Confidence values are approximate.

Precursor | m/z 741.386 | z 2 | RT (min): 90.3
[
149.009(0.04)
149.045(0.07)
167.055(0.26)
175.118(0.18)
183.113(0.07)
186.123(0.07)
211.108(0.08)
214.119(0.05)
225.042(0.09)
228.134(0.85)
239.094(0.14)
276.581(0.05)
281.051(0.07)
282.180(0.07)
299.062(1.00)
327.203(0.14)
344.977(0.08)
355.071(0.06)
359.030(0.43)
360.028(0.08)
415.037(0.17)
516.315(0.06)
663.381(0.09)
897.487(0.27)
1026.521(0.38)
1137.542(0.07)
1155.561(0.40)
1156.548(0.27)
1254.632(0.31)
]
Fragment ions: 175.118 [y1], 186.123 [internal NV-CO], 211.108 [b2-NH3], 214.119 [internal NV], 228.134 [b2], 327.203 [b3], 516.315 [y4], 663.381 [y5], 897.487 [y7], 1026.521 [y8], 1137.542 [y9-H2O], 1155.561 [y9], 1254.632 [y10]
Suggested sequence: INVEESFFELVR
Match probability: 0.99
Matched intensity: 50%
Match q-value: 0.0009
Neutral mass: 1480.757 Da
Stretches of unproven order: I1-N2, S6-F7, E9-V11

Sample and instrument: Recorded for this sample: organism: Medusavirus; material: purified virus particles; extract: whole virion proteins, tryptic digest; genome: AP018495. Digestion was done with trypsin. Source instrument: Q Exactive Plus.